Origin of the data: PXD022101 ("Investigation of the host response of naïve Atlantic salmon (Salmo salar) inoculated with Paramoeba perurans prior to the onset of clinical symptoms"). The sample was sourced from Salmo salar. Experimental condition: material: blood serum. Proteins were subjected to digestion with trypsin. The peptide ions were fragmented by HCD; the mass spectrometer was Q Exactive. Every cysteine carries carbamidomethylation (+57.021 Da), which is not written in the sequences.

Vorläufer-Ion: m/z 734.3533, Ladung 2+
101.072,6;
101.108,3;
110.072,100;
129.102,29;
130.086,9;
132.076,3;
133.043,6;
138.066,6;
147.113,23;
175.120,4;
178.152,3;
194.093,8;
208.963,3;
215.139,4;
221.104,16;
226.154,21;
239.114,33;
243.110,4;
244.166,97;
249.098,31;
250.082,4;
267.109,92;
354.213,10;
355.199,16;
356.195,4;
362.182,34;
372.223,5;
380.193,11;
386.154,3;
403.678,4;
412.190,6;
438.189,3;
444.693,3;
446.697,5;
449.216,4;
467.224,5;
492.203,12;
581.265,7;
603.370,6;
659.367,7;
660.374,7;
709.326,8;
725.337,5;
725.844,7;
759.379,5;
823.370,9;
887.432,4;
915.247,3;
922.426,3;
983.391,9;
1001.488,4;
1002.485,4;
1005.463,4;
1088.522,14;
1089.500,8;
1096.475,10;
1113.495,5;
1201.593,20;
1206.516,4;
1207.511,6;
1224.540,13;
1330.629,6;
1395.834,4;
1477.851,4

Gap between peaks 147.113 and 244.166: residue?
Gap of 97.053 observed, consistent with residue mass 97.053 for proline (P).

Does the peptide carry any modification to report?
The answer is no.

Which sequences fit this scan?
HELSNQNCLQPK [99%]

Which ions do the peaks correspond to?
* 147.113 = y1 +K
* 244.166 = y2 +P
* 372.223 = y3 +Q
* 759.379 = y6 +NCL
* 887.432 = y7 +Q
* 1001.488 = y8 +N
* 1088.522 = y9 +S
* 1201.593 = y10 +L
* 1330.629 = y11 +E
* 267.109 = b2 +HE
* 380.193 = b3 +L
* 467.224 = b4 +S
* 581.265 = b5 +N
* 709.326 = b6 +Q
* 823.370 = b7 +N
* 412.190 = b7^2
* 983.391 = b8 +C
* 492.203 = b8^2
* 1096.475 = b9 +L
* 1224.540 = b10 +Q
* 129.102 = y1-H2O
* 130.086 = y1-NH3
* 226.154 = y2-H2O
* 354.213 = y3-H2O
* 355.199 = y3-NH3
* 249.098 = b2-H2O
* 362.182 = b3-H2O
* 449.216 = b4-H2O
* 403.678 = b7-NH3^2
* 1206.516 = b10-H2O
* 1207.511 = b10-NH3
* 239.114 = a2
* 725.337 = p-H2O^2
* 725.844 = p-NH3^2
* 243.110 = int(NQ)
* 101.072 = imm. Q
* 101.108 = imm. K
* 110.072 = imm. H
* 133.043 = imm. C(cam)
* 1002.485 = y8+i

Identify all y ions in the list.
y1, y2, y3, y6, y7, y8, y9, y10 and y11.

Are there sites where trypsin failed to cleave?
Missed cleavages: none.